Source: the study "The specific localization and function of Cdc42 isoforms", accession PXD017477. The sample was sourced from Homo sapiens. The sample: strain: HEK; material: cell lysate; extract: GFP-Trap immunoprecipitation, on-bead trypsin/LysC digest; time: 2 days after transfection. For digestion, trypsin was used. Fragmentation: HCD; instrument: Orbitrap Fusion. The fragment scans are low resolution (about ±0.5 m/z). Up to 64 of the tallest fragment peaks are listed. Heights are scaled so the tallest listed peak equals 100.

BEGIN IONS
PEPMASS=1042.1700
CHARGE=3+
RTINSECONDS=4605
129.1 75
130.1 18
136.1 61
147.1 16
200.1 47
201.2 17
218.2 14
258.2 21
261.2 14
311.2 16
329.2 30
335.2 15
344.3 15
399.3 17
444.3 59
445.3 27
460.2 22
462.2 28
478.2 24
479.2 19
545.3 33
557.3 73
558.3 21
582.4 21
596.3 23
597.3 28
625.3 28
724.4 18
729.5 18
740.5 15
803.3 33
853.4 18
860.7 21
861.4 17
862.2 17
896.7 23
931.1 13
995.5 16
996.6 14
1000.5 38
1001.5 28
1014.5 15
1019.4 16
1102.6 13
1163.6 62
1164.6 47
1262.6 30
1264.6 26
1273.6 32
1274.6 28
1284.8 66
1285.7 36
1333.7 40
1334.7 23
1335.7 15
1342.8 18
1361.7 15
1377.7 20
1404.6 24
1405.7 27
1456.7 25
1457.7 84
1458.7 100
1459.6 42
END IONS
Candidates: {"AKELDPTNMTYITNQAAVYFEKGDYNK": "99%"}
Monoisotopic mass: 3123.4859 Da | Precursor error: +0.7 ppm | Explained intensity: 46% | Bond coverage: 14 of 26 | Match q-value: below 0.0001 | From protein: Stress-induced-phosphoprotein 1 (STIP1, P31948) | Position in protein: 251-277 | Measured neutral mass: 3123.488 Da
Annotated peaks: y1-18 129.1 | b5 557.3 | y22(2+) 1284.8 | y9 1163.6 | imm. Y 136.1 | y9 M+1 1164.6 | b2 200.1 | y11 1333.7 | y8 or b9 1000.5 | b3 329.2 | y10 1262.6 | b11 1264.6 | y12 1404.6 | y5 596.3 | y11 M+1 1334.7 | b16(2+) 896.7 | y9(2+) 582.4 | b5 M+1 558.3 | b12 1377.7 | y6 724.4 | y7 853.4 | b15(2+) 861.4 | y1 147.1 | b3-18 311.2 | y2 261.2 | y16(2+) 931.1